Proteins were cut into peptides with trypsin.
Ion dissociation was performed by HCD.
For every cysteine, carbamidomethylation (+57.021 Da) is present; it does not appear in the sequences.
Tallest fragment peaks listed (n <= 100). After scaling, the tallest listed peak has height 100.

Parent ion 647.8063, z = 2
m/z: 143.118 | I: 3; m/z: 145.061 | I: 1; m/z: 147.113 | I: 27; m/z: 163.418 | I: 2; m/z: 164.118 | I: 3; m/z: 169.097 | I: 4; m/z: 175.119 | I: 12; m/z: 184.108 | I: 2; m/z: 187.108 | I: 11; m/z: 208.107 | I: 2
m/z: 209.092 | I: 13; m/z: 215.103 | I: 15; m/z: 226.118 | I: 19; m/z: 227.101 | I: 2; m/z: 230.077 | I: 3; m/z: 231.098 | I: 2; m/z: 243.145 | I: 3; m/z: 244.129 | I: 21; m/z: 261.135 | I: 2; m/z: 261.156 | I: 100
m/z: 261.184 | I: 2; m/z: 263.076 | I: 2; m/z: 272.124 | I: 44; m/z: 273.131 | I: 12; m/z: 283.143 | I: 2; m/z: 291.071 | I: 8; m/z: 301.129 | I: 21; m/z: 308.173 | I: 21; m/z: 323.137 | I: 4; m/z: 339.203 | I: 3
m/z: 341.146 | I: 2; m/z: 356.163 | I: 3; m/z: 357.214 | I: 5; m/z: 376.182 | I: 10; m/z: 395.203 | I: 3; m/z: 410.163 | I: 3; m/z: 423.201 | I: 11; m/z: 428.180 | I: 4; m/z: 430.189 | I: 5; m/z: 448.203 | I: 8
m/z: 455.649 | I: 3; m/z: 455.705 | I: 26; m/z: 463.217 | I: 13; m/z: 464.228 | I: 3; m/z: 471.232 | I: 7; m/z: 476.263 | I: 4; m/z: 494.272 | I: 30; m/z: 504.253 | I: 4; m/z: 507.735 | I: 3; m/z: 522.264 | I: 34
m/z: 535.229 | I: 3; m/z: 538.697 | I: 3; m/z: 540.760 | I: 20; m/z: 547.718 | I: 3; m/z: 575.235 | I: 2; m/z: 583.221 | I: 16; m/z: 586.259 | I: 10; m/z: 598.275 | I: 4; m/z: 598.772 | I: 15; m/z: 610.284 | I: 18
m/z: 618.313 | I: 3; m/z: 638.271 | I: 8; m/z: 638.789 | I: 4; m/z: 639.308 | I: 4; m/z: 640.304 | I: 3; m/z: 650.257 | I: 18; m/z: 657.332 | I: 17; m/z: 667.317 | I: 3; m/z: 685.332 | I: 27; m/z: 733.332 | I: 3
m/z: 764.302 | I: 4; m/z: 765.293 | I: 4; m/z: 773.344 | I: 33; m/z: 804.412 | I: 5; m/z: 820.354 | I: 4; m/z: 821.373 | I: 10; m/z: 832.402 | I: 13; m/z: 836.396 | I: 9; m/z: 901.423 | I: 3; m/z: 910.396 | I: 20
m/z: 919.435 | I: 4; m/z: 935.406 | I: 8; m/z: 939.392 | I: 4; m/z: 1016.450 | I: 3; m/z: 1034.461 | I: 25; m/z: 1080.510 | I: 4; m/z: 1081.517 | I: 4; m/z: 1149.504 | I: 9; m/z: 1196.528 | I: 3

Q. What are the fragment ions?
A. 147.113: y1 +K, 261.156: y2 +N, 376.182: y3 +D, 463.217: y4 +S, 610.284: y5 +F, 773.344: y6 +Y, 910.396: y7 +H, 455.705: y7^2+, 1080.510: y9 +GL, 540.760: y9^2+, 598.275: y10^2+ +D, 215.103: b2 +VD, 272.124: b3 +G, 522.264: b5 +LH, 685.332: b6 +Y, 832.402: b7 +F, 919.435: b8 +S, 1034.461: b9 +D, 243.145: y2-18, 504.253: b5-18, 667.317: b6-18, 901.423: b8-18, 1016.450: b9-18, 187.108: a2, 244.129: a3, 494.272: a5, 657.332: a6, 230.077: int(DN), 301.129: int(HY), 308.173: int(GLH), 423.201: int(DGLH), 471.232: int(GLHY), 535.229: int(HYFS), 1081.517: y9 isotope

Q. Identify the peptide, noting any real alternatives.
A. VDGLHYFSDNK
Assignment confidence: 0.99

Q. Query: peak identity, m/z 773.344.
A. Peak m/z 773.344 -> y6: the last 6 residues (YFSDNK), charge 1+.

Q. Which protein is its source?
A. Outer membrane porin C (ompC, P06996, Escherichia coli), residues 38 to 48.

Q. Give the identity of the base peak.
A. The ion observed at m/z 261.156 is y2. It represents the last 2 residues (NK), charge 1+.